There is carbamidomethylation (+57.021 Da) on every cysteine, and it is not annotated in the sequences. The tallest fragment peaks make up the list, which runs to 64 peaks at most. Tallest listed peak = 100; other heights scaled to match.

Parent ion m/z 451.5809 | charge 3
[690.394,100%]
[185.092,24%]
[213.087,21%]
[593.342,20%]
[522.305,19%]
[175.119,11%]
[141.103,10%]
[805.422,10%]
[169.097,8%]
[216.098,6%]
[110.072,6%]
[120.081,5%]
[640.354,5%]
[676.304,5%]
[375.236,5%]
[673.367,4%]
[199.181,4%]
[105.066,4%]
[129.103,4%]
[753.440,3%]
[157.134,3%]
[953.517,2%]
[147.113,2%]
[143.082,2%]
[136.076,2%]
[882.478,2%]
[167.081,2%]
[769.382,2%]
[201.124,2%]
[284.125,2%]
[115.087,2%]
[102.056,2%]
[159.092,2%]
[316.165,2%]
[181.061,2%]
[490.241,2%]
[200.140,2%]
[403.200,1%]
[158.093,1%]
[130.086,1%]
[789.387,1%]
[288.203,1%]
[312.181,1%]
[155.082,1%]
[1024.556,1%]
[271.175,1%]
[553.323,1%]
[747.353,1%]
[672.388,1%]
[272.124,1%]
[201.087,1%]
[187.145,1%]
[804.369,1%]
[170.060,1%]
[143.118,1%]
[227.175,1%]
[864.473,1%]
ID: SQIAAELSQLHR
Estimated probability: 90%
Modifications: none; Chemical formula: C57H97N19O19; Error: +0.0 ppm; Backbone bonds with an ion: 9 of 11; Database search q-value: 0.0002; From protein: Anaerobic benzoate catabolism transcriptional regulator (SRIMR7_18010, A0ABY3Z165); Residues: 161-172; Protein's organism: Streptomyces rimosus; Observed mass: 1351.721 Da; Stretches of unproven order: S1-Q2, Q9-L10
Peaks accounted for:
175.119	y1
312.181	y2
553.323	y4
640.354	y5
753.440	y6
882.478	y7
953.517	y8
1024.556	y9
216.098	b2
158.093	y1-NH3
864.473	y7-H2O
102.056	immonium E
110.072	immonium H

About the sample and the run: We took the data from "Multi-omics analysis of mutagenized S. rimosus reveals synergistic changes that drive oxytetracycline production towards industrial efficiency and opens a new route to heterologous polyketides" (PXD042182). Sample: Streptomyces rimosus subsp. rimosus. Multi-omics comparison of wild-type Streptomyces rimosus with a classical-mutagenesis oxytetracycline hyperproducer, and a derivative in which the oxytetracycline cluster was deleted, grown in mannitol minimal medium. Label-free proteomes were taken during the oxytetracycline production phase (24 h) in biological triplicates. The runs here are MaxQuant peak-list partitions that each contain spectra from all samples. Experimental condition: material: cells. The protein sample was treated with trypsin for digestion. Note that the instrument was Q Exactive HF. These are deconvoluted peaks, so an ion of higher charge, the precursor included, can appear at its 1+ m/z.